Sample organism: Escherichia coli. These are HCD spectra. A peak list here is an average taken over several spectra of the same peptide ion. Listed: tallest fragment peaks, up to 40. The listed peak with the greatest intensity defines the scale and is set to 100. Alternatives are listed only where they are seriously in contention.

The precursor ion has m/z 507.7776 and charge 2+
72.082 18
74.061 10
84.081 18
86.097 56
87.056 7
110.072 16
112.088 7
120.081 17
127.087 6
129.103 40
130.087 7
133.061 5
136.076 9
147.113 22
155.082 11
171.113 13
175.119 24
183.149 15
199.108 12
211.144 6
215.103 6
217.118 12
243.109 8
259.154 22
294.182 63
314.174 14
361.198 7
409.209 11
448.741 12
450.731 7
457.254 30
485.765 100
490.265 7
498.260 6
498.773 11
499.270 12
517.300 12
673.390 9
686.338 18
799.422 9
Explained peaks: 175.119 = y1 +R; 361.198 = y2 +W; 517.300 = y3 +R; 457.254 = y7++; 199.108 = b2 +TP; 498.260 = b5 +IAD; 686.338 = y5-NH3; 799.422 = y6-NH3; 448.741 = y7-NH3++; 294.182 = b3-H2O; 74.061 = a1; 171.113 = a2; 498.773 = precursor-H2O++; 499.270 = precursor-NH3++; 183.149 = PI-CO internal; 211.144 = PI internal; 86.097 = immonium L/I; 112.088 = immonium R-NH3
First choice: TPIADRWR
P(correct): 0.99
Theoretical neutral mass: 1013.5407 Da | Share of listed intensity explained: 46% | Bond coverage: 5 of 7 | Source protein: UPF0301 protein YqgE (yqgE, P0A8W5) | Location: 160-167 | Stretches of unproven order: I3-D5